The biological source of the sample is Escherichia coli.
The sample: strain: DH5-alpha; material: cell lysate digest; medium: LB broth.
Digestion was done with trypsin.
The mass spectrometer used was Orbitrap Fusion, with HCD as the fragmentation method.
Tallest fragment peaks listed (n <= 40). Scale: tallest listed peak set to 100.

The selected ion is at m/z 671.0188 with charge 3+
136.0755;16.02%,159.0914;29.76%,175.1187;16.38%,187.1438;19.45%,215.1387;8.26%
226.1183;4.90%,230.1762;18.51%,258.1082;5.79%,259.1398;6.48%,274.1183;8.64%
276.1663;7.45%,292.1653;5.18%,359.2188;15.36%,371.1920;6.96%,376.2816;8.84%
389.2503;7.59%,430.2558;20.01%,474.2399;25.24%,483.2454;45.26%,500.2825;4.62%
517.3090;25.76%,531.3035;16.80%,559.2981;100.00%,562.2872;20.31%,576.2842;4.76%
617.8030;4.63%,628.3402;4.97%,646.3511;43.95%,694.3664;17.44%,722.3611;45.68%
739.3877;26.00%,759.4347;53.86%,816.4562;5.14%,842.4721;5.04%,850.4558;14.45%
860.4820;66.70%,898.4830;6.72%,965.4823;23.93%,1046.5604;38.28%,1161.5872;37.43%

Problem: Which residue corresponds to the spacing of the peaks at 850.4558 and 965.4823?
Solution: Gap: 115.0265 | Match: aspartate (D) | Residue mass: 115.0269

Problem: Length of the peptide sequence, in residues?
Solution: 14 residues in total.

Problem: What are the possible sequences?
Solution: EAEYK(+229.16)DWTIEQITR
How sure: confident

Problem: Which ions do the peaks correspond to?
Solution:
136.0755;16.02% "immonium Y",159.0914;29.76% "immonium W",175.1187;16.38% "y1",187.1438;19.45% "int TI-CO",215.1387;8.26% "int TI"
226.1183;4.90% "?",230.1762;18.51% "?",258.1082;5.79% "int EQ",259.1398;6.48% "y2-NH3",274.1183;8.64% "?"
276.1663;7.45% "y2",292.1653;5.18% "?",359.2188;15.36% "?",371.1920;6.96% "int IEQ",376.2816;8.84% "?"
389.2503;7.59% "y3",430.2558;20.01% "?",474.2399;25.24% "b6-H2O++",483.2454;45.26% "b6++",500.2825;4.62% "y4-NH3"
517.3090;25.76% "y4",531.3035;16.80% "?",559.2981;100.00% "?",562.2872;20.31% "?",576.2842;4.76% "b7++"
617.8030;4.63% "b8-H2O++",628.3402;4.97% "y5-H2O",646.3511;43.95% "y5",694.3664;17.44% "?",722.3611;45.68% "?"
739.3877;26.00% "?",759.4347;53.86% "y6",816.4562;5.14% "?",842.4721;5.04% "y7-H2O",850.4558;14.45% "b5"
860.4820;66.70% "y7",898.4830;6.72% "?",965.4823;23.93% "b6",1046.5604;38.28% "y8",1161.5872;37.43% "y9"

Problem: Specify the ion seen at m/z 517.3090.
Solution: Assignment for m/z 517.3090: y4, i.e. the last 4 residues (QITR), charge 1+.

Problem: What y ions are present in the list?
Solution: y1, y2, y3, y4, y5, y6, y7, y8 and y9.

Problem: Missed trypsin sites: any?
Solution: Count: 1. Location: after K5.